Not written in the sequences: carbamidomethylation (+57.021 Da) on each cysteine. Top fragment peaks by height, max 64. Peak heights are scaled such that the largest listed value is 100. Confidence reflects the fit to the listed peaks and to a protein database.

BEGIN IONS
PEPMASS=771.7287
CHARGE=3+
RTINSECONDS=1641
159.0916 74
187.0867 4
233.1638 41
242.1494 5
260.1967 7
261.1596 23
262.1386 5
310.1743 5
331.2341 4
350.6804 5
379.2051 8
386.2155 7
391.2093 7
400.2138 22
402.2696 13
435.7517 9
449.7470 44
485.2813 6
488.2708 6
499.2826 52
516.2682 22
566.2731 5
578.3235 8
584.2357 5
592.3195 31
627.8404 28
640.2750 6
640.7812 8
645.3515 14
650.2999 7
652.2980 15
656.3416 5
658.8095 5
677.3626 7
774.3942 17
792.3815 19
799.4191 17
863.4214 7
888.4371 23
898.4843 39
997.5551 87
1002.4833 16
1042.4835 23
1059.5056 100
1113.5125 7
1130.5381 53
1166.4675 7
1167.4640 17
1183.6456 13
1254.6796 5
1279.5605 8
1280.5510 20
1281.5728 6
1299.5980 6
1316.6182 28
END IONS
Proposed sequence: LQHHPSVVVWAGNNENEAALK [very strong]
Formula: C102H157N31O31
Bonds covered: 16 of 20
From protein: Beta-mannosidase (NEZAVI_LOCUS14676, A0A9P0HRG0)
Location: 441-461
Order not fixed by the main ion series: L1-Q2, P5-S6, N16-E17, L20-K21
Matched peaks: [(1059.5056, "y10"), (997.5551, "b9"), (159.0916, "immonium W"), (1130.5381, "y11"), (499.2826, "b9(2+)"), (449.7470, "b8(2+)"), (898.4843, "b8"), (592.3195, "b10(2+)"), (1316.6182, "y12"), (627.8404, "b11(2+)"), (888.4371, "y8"), (1042.4835, "y10-NH3"), (516.2682, "b4"), (400.2138, "b7(2+)"), (774.3942, "y7"), (799.4191, "b7"), (1002.4833, "y9"), (645.3515, "y6"), (402.2696, "y4"), (1183.6456, "b10"), (379.2051, "b3"), (1113.5125, "y11-NH3"), (391.2093, "b7-H2O(2+)"), (650.2999, "y12-NH3(2+)"), (260.1967, "y2"), (1299.5980, "y12-NH3"), (488.2708, "a4"), (658.8095, "y12(2+)"), (1254.6796, "b11"), (656.3416, "b12(2+)"), (350.6804, "b6(2+)"), (242.1494, "b2"), (331.2341, "y3")]

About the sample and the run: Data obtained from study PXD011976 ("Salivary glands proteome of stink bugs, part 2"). Species: Nezara viridula. The sample: material: salivary glands; sex and stage: mature female; extract: soluble protein extract, trypsin digest. Proteolysis was carried out with trypsin. The mass spectrometer used for acquisition was Q Exactive Plus.